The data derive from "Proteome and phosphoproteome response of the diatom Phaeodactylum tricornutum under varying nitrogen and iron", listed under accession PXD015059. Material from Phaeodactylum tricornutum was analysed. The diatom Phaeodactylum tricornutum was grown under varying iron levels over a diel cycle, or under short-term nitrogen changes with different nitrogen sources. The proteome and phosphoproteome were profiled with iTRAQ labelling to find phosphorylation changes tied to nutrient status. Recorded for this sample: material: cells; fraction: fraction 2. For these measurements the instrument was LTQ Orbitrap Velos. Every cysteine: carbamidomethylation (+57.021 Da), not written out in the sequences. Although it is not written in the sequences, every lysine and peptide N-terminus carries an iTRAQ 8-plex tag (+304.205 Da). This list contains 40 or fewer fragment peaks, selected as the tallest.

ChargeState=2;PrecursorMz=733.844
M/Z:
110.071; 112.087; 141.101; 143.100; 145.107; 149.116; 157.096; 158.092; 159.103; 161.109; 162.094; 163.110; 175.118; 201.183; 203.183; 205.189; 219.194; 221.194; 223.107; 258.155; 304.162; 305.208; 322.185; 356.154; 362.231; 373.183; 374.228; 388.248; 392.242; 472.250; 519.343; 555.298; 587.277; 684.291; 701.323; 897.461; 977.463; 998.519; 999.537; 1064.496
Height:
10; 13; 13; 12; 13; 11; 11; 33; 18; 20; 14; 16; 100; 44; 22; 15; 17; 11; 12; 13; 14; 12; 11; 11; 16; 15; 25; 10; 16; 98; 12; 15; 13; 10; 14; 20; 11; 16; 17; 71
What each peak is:
y1 +R	175.12
y2 +E	304.16
b1 +S	392.24
b2 +Y	555.30
b5 +LND	897.46
y1-NH3	158.09
y3-H3PO4	373.18
y4-H3PO4	472.25
y5-H3PO4	587.28
y6-H3PO4	701.32
y8-H3PO4	977.46
Imm-R-NH3	112.09
cleaved tag	305.21
Sequence: SYLNDVS(ph)ER
Estimated confidence: 99%
Modified residues: phosphorylation on S7 | Chemical formula: C52[13C]7H96N16[15N]O24P | Cleavages seen: 5 of 8 | Measured neutral mass: 1465.673 Da | Order not shown by the fragments: L3-D5, V6-S7